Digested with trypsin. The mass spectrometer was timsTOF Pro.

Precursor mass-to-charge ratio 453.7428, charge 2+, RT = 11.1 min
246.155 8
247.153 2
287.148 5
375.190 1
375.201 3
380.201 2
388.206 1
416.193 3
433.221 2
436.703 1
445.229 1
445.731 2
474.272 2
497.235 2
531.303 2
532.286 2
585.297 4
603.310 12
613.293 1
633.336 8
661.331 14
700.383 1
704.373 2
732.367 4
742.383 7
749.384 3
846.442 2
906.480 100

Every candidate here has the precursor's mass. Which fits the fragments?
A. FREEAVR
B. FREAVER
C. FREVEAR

It is C, FREVEAR. Totals of matched b and y ions: 4 for A, 4 for B and 8 for C.

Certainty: 99%
Ions assigned: y2 246.16 | b2-NH3 287.15 | y3 375.20 | b3-NH3 416.19 | b3 433.22 | precursor-NH3^2 445.23 | y4 474.27 | b4 532.29 | y5-H2O 585.30 | y5 603.31 | a5 633.34 | b5 661.33 | a6 704.37 | b6 732.37 | y6-NH3 742.38 | precursor 906.48